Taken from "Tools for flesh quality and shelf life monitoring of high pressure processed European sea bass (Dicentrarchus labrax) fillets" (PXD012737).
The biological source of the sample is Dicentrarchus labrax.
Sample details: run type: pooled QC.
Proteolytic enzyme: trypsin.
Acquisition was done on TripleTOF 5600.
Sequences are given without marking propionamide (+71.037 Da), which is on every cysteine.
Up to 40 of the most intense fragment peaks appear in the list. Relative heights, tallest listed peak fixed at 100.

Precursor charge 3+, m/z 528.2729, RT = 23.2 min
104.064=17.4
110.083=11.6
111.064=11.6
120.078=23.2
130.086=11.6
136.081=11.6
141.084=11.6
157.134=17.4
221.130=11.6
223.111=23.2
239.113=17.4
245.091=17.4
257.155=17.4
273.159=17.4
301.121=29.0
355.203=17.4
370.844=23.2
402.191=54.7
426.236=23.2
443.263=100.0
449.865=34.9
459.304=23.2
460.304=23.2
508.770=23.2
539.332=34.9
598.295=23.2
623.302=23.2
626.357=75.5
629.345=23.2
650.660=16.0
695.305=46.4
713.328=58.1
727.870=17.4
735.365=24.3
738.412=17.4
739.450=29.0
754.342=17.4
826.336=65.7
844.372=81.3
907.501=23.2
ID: YHTPVDMISLAHAK (90%)
Mods: none | Chemical formula: C71H111N19O20S | Theoretical neutral mass: 1581.7973 Da | Precursor error: -0.3 ppm | Share of listed intensity explained: 33% | Organism: Dicentrarchus labrax | Neutral mass: 1581.797 Da | Order taken from the database: Y1-V5, L10-A11, H12-K14
Peak assignments: 130.09 -> y1-NH3+, 355.20 -> y3+, 539.33 -> y5+, 598.30 -> b5+, 626.36 -> y6+, 695.31 -> b6-H2O+, 713.33 -> b6+, 739.45 -> y7+, 844.37 -> b7+